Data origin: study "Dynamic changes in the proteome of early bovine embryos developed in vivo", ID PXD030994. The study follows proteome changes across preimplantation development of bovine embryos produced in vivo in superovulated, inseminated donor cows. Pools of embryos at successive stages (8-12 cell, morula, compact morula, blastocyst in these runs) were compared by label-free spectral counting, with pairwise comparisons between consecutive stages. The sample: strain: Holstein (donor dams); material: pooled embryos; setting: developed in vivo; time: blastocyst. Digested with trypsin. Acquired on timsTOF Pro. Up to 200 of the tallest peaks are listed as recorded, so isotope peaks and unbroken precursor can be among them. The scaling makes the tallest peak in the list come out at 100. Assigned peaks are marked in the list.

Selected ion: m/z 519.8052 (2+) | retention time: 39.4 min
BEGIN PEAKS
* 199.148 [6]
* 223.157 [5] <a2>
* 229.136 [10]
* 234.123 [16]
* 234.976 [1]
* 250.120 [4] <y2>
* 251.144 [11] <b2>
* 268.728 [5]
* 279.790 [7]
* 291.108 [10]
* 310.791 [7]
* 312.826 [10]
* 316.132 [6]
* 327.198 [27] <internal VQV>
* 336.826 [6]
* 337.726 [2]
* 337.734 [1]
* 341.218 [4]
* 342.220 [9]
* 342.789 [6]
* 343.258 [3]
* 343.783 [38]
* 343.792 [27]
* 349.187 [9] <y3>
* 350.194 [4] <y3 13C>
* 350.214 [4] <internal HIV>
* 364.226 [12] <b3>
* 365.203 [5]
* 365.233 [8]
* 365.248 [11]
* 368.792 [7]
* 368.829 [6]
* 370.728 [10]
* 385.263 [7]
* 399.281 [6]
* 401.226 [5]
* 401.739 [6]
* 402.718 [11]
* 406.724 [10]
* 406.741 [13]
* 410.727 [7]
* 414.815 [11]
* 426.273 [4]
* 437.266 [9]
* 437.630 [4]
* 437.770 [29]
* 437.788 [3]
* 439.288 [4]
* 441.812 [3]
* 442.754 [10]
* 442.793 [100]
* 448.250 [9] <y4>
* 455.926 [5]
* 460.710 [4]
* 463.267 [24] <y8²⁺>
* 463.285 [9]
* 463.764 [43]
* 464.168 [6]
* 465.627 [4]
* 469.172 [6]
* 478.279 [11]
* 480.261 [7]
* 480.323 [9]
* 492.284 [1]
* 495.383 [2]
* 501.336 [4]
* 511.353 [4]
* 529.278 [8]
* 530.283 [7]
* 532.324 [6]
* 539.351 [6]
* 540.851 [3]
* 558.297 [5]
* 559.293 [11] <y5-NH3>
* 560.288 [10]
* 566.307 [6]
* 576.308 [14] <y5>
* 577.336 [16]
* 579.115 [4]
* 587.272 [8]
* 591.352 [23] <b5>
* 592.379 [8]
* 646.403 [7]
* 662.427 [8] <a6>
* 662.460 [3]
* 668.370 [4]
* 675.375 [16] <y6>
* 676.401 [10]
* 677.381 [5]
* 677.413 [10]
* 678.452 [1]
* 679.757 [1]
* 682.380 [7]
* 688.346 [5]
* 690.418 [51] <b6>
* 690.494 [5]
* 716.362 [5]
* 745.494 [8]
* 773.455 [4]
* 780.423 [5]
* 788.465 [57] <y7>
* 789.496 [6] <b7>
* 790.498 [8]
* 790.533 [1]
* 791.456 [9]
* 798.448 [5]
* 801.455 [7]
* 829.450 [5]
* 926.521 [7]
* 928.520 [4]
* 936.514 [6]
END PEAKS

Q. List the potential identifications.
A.
1) LHIVQVVCK [near certain]

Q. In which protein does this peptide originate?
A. Chloride intracellular channel protein 1 (CLIC1, Q5E9B7), residues 184 to 192 (shared; other genes: 1).

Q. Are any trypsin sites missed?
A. None.

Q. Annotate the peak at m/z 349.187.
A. m/z 349.187 corresponds to y3, i.e. the last 3 residues (VCK), charge 1+.

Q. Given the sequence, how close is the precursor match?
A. Calculation gives m/z 519.8101, hence an error of -9.4 ppm.